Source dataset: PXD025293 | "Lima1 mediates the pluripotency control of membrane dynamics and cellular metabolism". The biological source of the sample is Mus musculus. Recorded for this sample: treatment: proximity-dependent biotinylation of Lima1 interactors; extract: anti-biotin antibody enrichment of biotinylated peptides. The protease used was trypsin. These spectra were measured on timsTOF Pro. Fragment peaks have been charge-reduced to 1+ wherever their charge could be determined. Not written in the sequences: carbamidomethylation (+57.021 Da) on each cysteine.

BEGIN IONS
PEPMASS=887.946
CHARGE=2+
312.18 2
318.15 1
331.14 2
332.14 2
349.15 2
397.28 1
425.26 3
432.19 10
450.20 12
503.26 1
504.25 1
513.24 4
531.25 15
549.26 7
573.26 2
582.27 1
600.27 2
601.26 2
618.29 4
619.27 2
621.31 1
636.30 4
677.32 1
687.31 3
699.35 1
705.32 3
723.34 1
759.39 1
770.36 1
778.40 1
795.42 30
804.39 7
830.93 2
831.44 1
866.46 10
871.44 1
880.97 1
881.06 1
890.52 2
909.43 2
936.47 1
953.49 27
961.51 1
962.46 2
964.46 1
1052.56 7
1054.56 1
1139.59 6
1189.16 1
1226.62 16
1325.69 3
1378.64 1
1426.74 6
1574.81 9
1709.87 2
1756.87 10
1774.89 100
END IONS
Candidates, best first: {"NSFTVSSVSAPSWLHR": "near certain"}
PTMs: none
Elemental formula: C79H119N23O24
Calculated mass: 1773.8798 Da
Protein: Vigilin (Hdlbp, Q8VDJ3)
Position in protein: 362-377
Peak identities: y2 312.18, b3-H2O 331.14, b3 349.15, y3 425.26, b4-H2O 432.19, b4 450.20, b5-H2O 531.25, b5 549.26, b6-H2O 618.29, b6-NH3 619.27, int. PSWLH 621.31, b6 636.30, b7-H2O 705.32, b7 723.34, y6-NH3 778.40, y6 795.42, b8-H2O 804.39, y15++ 830.93, y7 866.46, b9 909.43, y8-NH3 936.47, y8 953.49, b10-H2O 962.46, y9 1052.56, y10 1139.59, y11 1226.62, y12 1325.69, y13 1426.74, parent 1774.89